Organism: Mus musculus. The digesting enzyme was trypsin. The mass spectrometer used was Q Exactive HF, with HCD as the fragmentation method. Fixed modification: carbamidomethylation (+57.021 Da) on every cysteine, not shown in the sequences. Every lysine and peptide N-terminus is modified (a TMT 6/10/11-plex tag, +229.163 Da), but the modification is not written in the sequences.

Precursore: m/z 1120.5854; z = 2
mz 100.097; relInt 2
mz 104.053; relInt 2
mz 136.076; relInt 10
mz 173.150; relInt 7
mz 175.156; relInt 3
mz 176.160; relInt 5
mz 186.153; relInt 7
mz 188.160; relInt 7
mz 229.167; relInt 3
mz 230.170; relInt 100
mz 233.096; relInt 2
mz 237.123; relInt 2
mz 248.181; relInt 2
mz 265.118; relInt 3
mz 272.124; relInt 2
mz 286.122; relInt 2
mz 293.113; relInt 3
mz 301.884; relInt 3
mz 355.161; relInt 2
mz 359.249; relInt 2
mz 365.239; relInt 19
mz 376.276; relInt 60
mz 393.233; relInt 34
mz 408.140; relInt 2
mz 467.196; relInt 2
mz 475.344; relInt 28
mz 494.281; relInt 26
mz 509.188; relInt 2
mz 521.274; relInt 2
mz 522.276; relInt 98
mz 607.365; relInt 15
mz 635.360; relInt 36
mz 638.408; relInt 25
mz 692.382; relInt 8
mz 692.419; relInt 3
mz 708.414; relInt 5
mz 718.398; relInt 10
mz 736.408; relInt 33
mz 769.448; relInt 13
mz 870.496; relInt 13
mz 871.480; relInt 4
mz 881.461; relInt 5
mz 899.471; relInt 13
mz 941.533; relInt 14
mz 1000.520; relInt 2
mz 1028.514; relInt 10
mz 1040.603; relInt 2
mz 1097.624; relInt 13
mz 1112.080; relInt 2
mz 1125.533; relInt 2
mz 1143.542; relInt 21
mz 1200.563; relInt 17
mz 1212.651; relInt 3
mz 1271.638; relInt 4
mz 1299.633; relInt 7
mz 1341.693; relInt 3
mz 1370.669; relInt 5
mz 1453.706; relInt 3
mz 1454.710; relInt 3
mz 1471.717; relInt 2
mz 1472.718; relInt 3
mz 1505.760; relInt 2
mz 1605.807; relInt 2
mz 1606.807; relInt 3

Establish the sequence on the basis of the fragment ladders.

The precursor m/z of 1120.5854 at charge 2+ translates to a neutral mass of 2239.156 Da.

y ladder from the C-terminus, baseline water + proton = 19.018:
y1 376.276: +357.258 = K(+229.16)
y2 475.344: +99.068 = V
y3 638.408: +163.064 = Y
y4 769.448: +131.040 = M
y5 870.496: +101.048 = T
y6 941.533: +71.037 = A
y7 1040.603: +99.070 = V
y8 1097.624: +57.021 = G
y9 1212.651: +115.027 = D
y10 1341.693: +129.042 = E
y12 1605.807: +264.114 = a gap that fits T + Y (order open)
Whole peptide (MH+) minus the last y ion: 634.36 = a gap, not read here

The b ladder begins at 1.007 (a proton) and is read from the N-terminus:
b1 393.233: +392.226 = Y with the terminal +229.16
b2 522.276: +129.043 = E
b3 635.360: +113.084 = L/I
b4 736.408: +101.048 = T
b5 899.471: +163.063 = Y
b6 1028.514: +129.043 = E
b7 1143.542: +115.028 = D
b8 1200.563: +57.021 = G
b9 1299.633: +99.070 = V
b10 1370.669: +71.036 = A
b11 1471.717: +101.048 = T

The peptide comes out as YEITYEDGVATMYVK, calculated mass 2239.149 Da. These steps cannot tell L from I.

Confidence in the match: 99%
Matched peaks: y1 +K = 376.276; y2 +V = 475.344; y3 +Y = 638.408; y4 +M = 769.448; y5 +T = 870.496; y6 +A = 941.533; y7 +V = 1040.603; y8 +G = 1097.624; y9 +D = 1212.651; y10 +E = 1341.693; y12 +TY = 1605.807; b1 +Y = 393.233; b2 +E = 522.276; b3 +I = 635.360; b4 +T = 736.408; b5 +Y = 899.471; b6 +E = 1028.514; b7 +D = 1143.542; b8 +G = 1200.563; b9 +V = 1299.633; b10 +A = 1370.669; b11 +T = 1471.717; y1-NH3 = 359.249; b4-H2O = 718.398; b5-H2O = 881.461; b7-H2O = 1125.533; b11-H2O = 1453.706; a1 = 365.239; a2 = 494.281; a3 = 607.365; a4 = 708.414; a5 = 871.480; a6 = 1000.520; a9 = 1271.638; TM internal = 233.096; TY-CO internal = 237.123; TY internal = 265.118; DGV internal = 272.124; YE internal = 293.113; YED internal = 408.140; ATMY internal = 467.196; TYED internal = 509.188; Imm-M = 104.053; Imm-Y = 136.076; tag ion = 230.170; b11-H2O iso1 = 1454.710; b11 iso1 = 1472.718; y12 iso1 = 1606.807